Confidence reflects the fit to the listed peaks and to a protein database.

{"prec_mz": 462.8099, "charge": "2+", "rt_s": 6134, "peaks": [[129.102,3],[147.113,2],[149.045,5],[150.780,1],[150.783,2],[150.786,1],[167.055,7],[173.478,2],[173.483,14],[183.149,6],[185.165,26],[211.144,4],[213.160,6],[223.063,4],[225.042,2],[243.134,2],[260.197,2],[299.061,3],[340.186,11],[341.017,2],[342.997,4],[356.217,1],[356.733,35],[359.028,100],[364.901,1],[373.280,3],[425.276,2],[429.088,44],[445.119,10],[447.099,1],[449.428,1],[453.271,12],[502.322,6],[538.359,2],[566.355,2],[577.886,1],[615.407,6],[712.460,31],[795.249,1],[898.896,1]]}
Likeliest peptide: LVPLELLK (very high, 99%)
Mods: none
Theoretical neutral mass: 923.6056 Da
Mass error: -0.3 ppm
Matched intensity: 39%
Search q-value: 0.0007
Neutral mass: 923.605 Da
Order not shown by the fragments: L1-V2
Interpreted peaks:
* 147.11 = y1
* 260.20 = y2
* 373.28 = y3
* 502.32 = y4
* 615.41 = y5
* 712.46 = y6
* 356.73 = y6^2
* 213.16 = b2
* 129.10 = y1-H2O
* 185.17 = a2
* 340.19 = int(PLE)
* 356.22 = int(LEL)
* 453.27 = int(PLEL)
* 566.36 = int(PLELL)

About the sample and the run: Material from Chlamydomonas reinhardtii was analysed. Recorded for this sample: material: soluble secretome of mating gametes; extract: SDS-PAGE gel slice, tryptic digest. The protease here was trypsin. Spectra were acquired by HCD fragmentation; the instrument was Orbitrap Fusion.